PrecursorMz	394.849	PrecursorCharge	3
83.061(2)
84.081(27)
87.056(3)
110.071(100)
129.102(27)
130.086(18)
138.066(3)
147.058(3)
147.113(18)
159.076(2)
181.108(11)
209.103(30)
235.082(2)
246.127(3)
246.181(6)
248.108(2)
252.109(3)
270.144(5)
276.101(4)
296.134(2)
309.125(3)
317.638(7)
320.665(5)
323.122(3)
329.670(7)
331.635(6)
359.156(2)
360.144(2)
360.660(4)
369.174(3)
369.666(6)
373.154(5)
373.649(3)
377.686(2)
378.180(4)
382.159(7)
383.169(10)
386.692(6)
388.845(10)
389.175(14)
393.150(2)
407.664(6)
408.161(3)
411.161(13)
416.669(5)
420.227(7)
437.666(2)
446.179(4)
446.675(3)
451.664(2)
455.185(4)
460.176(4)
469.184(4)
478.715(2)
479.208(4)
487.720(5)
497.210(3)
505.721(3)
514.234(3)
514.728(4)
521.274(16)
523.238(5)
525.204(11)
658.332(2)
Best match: HASDNHTC[Propionamide]VK
Reliability: 0.99
Modifications: propionamide on C8
Elemental formula: C47H75N17O17S
Calculated monoisotopic mass: 1181.5248 Da
Matched intensity: 84%
Organism: Bos taurus
Precursor neutral mass: 1181.525 Da
Residues the ladder does not order: none
Peak identities: imm(K-NH3) 84.081, imm(N) 87.056, imm(H) 110.071, y1-H2O 129.102, y1-NH3 130.086, y1 147.113, AS internal 159.076, a2 181.108, b2 209.103, y2 246.181, NH internal 252.109, TC[Propionamide] internal 276.101, b3 296.134, y5-H2O++ 320.665, b6-NH3++ 323.122, y5++ 329.670, b6++ 331.635, b7-H2O++ 373.154, b7-NH3++ 373.649, y6-H2O++ 377.686, y6-NH3++ 378.180, b7++ 382.159, a4 383.169, y6++ 386.692, parent-H2O+++ 388.845, parent-NH3+++ 389.175, b4-H2O 393.150, b4 411.161, y3 420.227, b8-H2O++ 460.176, b8++ 469.184, y8-H2O++ 478.715, y8-NH3++ 479.208, y8++ 487.720, a5 497.210, y9-H2O++ 514.234, y9-NH3++ 514.728, y4 521.274, y9++ 523.238, b5 525.204, y5 658.332

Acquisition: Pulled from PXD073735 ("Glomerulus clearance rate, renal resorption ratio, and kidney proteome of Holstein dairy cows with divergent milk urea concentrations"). This sample is of Bos taurus origin. Experimental condition: strain: German Holstein; material: kidney cortex and medulla; medium: total mixed ration, 15% crude protein. Enzyme used for proteolysis: trypsin. Measurements were performed with Q Exactive HF as the instrument.